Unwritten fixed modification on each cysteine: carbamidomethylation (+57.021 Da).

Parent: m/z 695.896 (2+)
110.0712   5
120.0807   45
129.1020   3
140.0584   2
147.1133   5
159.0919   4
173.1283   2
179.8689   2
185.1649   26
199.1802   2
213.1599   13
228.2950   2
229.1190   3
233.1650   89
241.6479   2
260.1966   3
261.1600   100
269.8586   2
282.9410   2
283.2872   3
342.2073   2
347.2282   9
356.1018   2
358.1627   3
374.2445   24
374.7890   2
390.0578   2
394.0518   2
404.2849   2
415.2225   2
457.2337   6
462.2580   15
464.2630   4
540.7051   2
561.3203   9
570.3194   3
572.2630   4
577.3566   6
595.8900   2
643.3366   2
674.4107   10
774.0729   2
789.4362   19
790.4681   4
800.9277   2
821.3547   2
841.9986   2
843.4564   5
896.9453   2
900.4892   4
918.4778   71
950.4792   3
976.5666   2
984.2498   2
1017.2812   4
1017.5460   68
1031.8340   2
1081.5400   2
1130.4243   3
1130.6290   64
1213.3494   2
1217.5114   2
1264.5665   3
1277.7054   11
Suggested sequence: LFLVEDLVDSLK
Confidence: 70%
Next best: LFLVQ[Deamidated]DLVDSLK (confidence 20%)
The fragments do not clearly separate these candidates.
Precursor neutral mass: 1389.777 Da
Annotated peaks, assuming the first: 147.1133 is y1, 260.1966 is y2, 347.2282 is y3, 462.2580 is y4, 561.3203 is y5, 674.4107 is y6, 789.4362 is y7, 918.4778 is y8, 1017.5460 is y9, 1130.6290 is y10, 1277.7054 is y11, 261.1600 is b2, 374.2445 is b3, 129.1020 is y1-H2O, 233.1650 is a2, 185.1649 is internal LV-CO, 213.1599 is internal LV, 229.1190 is internal VE, 358.1627 is internal EDL, 415.2225 is internal LVDS, 120.0807 is immonium F

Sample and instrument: The sample analysed here came from Homo sapiens. The enzyme used for digestion was trypsin. Precursor fragmentation: HCD.